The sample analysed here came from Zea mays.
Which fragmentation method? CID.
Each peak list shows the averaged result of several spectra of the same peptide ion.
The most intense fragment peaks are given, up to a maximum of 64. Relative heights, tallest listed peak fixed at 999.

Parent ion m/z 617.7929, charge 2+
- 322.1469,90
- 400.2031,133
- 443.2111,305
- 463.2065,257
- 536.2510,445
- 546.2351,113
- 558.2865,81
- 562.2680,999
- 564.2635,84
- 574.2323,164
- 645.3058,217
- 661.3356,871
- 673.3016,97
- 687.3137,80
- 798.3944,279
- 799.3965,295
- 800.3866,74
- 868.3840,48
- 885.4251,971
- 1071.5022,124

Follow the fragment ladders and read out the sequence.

The precursor has m/z 617.7929 and charge 2+, which gives a neutral mass of 1233.571 Da.

Reading from the C-terminal end, the y series starts at water plus a proton (19.018):
y(n) 463.2065: +444.1887 = a stretch of undetermined residues
y(n) 562.2680: +99.0615 = V
y(n) 661.3356: +99.0676 = V
y(n) 798.3944: +137.0588 = H
y(n) 885.4251: +87.0307 = S
y(n) 1071.5022: +186.0771 = W
How far from the last y ion to MH+? 163.08 = Y

Stepping through the b ions from the N-terminus, beginning from a proton (1.007):
b(n) 574.2323: +573.2250 = a stretch of undetermined residues
b(n) 673.3016: +99.0693 = V

So far the sequence reads YWSHVV(444.1887 Da), with masses in place of the unread parts.

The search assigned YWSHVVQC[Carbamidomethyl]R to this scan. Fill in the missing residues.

Gap 444.1887 -> QC[Carbamidomethyl]R (444.190)
The whole peptide comes to 1233.571 Da, against 1233.571 measured.

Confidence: 0.99
Fragment ions: 322.1469 [a2] | 443.2111 [y7++] | 463.2065 [y3] | 536.2510 [y8++] | 546.2351 [a4] | 562.2680 [y4] | 574.2323 [b4] | 645.3058 [a5] | 661.3356 [y5] | 673.3016 [b5] | 798.3944 [y6] | 885.4251 [y7] | 1071.5022 [y8]